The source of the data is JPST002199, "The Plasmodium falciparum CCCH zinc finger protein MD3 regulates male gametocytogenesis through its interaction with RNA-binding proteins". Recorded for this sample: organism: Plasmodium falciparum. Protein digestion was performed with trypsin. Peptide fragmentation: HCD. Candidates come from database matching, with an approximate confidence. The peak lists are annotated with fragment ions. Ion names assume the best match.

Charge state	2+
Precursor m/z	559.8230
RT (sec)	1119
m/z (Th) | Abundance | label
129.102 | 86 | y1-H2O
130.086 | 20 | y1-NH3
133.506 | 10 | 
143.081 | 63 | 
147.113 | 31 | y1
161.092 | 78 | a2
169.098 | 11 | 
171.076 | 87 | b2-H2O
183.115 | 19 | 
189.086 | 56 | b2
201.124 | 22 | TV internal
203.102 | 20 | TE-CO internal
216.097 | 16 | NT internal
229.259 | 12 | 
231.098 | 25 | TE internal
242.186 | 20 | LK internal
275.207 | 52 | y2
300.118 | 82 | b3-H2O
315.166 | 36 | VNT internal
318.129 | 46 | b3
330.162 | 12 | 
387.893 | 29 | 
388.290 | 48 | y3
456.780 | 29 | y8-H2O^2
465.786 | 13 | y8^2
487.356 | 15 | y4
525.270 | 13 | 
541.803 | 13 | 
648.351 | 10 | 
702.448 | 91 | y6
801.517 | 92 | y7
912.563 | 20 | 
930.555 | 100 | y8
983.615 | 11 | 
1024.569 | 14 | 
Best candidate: STEVNTVLKK
Assignment confidence: 99%
Precursor error: -2.5 ppm
Explained intensity: 82%
Bond coverage: 7 of 9
Precursor neutral mass: 1117.631 Da
Residues the ladder does not order: S1-T2, N5-T6